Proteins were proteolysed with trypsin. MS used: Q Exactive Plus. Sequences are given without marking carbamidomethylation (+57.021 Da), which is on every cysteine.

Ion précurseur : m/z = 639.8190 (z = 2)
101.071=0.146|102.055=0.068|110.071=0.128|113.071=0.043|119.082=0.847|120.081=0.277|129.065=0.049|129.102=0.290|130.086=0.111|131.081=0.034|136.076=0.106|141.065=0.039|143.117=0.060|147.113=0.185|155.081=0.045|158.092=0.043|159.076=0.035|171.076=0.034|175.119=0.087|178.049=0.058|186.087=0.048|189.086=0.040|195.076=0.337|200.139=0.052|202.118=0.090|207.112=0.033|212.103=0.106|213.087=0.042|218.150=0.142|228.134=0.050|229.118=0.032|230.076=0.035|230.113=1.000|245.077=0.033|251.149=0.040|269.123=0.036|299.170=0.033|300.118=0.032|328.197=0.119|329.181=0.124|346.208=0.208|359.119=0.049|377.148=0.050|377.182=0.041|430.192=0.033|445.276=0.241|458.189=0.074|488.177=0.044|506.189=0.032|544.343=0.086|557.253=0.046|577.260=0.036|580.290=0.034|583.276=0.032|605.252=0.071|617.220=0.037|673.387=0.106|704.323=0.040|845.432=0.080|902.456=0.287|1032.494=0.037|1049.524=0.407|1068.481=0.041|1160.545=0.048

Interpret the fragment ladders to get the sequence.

Precursor m/z 639.8190 at 2+ works out to 1277.623 Da neutral mass.

y ions, from the C-terminus, starting at water plus a proton (19.018):
y1 147.113: +128.095 = K
y2 218.150: +71.037 = A
y3 346.208: +128.058 = Q
y4 445.276: +99.068 = V
y5 544.343: +99.067 = V
y6 673.387: +129.044 = E
y8 845.432: +172.045 = a gap that could be D + G
y9 902.456: +57.024 = G
y10 1049.524: +147.068 = F
The whole peptide (MH+) lies 229.11 above the last y ion, matching a gap that could be Q + T

The b ladder begins at 1.007 (a proton) and is read from the N-terminus:
b2 230.113: +229.106 = a gap that could be Q + T
b3 377.182: +147.069 = F

Result: {229.106}FG{172.045}EVVQAK, incomplete where a mass is shown.

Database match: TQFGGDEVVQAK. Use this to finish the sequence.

229.106 = TQ (calculated 229.106)
172.045 = GD (calculated 172.048)
Its calculated mass is 1277.625 Da, and the precursor gives 1277.623.

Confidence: near certain, 99%
Marked peaks: Imm-Q (101.071) | Imm-E (102.055) | Imm-F (120.081) | y1-H2O (129.102) | y1-NH3 (130.086) | y1 (147.113) | y2-H2O (200.139) | a2 (202.118) | b2-H2O (212.103) | b2-NH3 (213.087) | y2 (218.150) | int(VQ) (228.134) | int(EV) (229.118) | int(GGD) (230.076) | b2 (230.113) | int(DE) (245.077) | int(VQA) (299.170) | y3-H2O (328.197) | y3-NH3 (329.181) | y3 (346.208) | int(GGDE) (359.119) | int(FGGD) (377.148) | b3 (377.182) | y4 (445.276) | y5 (544.343) | y11-H2O^2 (580.290) | y6 (673.387) | y8 (845.432) | y9 (902.456) | y10-NH3 (1032.494) | y10 (1049.524)